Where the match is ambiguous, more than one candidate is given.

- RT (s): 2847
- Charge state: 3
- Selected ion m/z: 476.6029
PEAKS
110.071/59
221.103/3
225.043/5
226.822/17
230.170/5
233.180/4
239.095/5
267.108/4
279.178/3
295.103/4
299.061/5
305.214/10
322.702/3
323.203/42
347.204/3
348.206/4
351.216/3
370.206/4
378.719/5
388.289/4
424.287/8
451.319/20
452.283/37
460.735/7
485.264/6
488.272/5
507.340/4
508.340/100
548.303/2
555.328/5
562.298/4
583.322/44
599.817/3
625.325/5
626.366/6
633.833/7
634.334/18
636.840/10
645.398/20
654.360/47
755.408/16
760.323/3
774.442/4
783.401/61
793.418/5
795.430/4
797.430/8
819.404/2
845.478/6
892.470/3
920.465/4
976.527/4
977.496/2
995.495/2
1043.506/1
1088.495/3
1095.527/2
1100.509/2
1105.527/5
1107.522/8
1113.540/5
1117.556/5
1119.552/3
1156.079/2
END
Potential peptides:
- (tmtpro)-FMAEHGK(tmtpro) | very high
Modified residues: a TMTpro tag on the N-terminus and a TMTpro tag on K7 | Elemental formula: C52[13C]14H104N12[15N]4O16S | Monoisotopic mass: 1426.7888 Da | Backbone bonds with an ion: 6 of 6 | From protein: Putative sun protein (sun, Q6MNX6) | Neutral mass: 1426.787 Da | Order taken from the database: none
Ions assigned: {"451.319": "y1", "508.340": "y2", "645.398": "y3", "323.203": "y3++", "774.442": "y4", "845.478": "y5", "976.527": "y6", "452.283": "b1", "583.322": "b2", "654.360": "b3", "783.401": "b4", "920.465": "b5", "460.735": "b5++", "378.719": "y4-H2O++", "424.287": "a1", "555.328": "a2", "626.366": "a3", "755.408": "a4", "892.470": "a5", "267.108": "internal EH", "110.071": "imm(H)", "305.214": "tag ion"}

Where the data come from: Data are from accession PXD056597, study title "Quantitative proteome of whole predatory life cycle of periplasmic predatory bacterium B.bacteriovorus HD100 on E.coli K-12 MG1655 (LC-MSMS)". Species: Bdellovibrio bacteriovorus HD100. Recorded for this sample: strain: HD100 and K-12 MG1655; material: cell pellet; genotype: wild type; medium: Ca/HEPES buffer. Protease used: trypsin. The experiment used Orbitrap Fusion Lumos as its mass spectrometer.